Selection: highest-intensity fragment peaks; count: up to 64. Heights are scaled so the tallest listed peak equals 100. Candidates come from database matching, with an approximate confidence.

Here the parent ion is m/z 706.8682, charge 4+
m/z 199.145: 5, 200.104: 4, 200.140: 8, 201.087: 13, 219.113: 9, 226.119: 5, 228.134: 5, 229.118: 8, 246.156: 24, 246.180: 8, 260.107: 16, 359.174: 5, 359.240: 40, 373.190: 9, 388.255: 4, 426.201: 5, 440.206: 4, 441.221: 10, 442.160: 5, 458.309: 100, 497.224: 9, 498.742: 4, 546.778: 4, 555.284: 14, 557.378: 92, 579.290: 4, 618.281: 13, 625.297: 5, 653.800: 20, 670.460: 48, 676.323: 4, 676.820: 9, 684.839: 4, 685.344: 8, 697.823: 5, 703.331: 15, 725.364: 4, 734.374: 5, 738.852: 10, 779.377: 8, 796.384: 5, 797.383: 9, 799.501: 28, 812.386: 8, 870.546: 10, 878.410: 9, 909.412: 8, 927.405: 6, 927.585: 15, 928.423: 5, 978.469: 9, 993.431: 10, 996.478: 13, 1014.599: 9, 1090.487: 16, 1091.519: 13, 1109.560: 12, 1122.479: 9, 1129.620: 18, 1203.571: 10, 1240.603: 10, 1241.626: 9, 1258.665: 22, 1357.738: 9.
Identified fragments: 458.31 (y4) | 557.38 (y5) | 670.46 (y6) | 359.24 (y3) | 799.50 (y7) | 246.16 (y2) | 1258.67 (y12) | 1129.62 (y11) | 260.11 (int(MQ)) | 555.28 (b10++) | 996.48 (b9) | 201.09 (int(AE)) | 1109.56 (b10) | 870.55 (y8) | 1240.60 (b11) | 1241.63 (y12-NH3) | 1014.60 (y10) | 1357.74 (y13) | 797.38 (b7) | 978.47 (b9-H2O) | 373.19 (int(QLM)) | 200.14 (int(QV-CO)) | 229.12 (int(VE)) | 779.38 (b7-H2O) | 734.37 (b13++) | 228.13 (int(QV)) | 226.12 (b4-H2O++) | 199.15 (int(VV)) | 426.20 (b8-NH3++) | 359.17 (int(MQV)) | 625.30 (int(PQAEAQ)) | 579.29 (b5-H2O) | 498.74 (b9++) | 725.36 (b13-H2O++) | 684.84 (b12++) | 546.78 (b10-NH3++) | 200.10 (int(QA)) | 676.32 (b12-NH3++)
Best candidate: ENKPQAEAQLMQVVEDSGAELVVLAR
Conf.: 99%
Other candidates: none
Chemical formula: C120H202N34O42S | Calculated mass: 2823.4437 Da | Precursor error: +0.0 ppm | Cleavages seen: 16 of 25 | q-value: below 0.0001 | Protein: Formyltetrahydrofolate deformylase (purU, A1B5A6) | Species: Paracoccus denitrificans | Observed mass: 2823.444 Da | Order not shown by the fragments: E1-E7, A8-Q9, S17-G18, A25-R26
Looks chimeric with: ETLDHSIMYIFAVALEDGGWHHER/4 at m/z 707.34, with 441.22 (y3) | 796.38 (b7) | 878.41 (y7) | 993.43 (y8) | 1090.49 (b9) | 1122.48 (y9) | 1203.57 (b10)

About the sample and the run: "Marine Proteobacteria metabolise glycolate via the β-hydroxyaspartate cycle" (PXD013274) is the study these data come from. In terms of species, the sample is from Paracoccus denitrificans PD1222. Conditions of this sample: strain: PD1222; material: cells; time: mid-exponential phase; extract: SDS lysate, tryptic peptides (SP3). The enzyme used for digestion was trypsin. For these measurements the instrument was Q Exactive.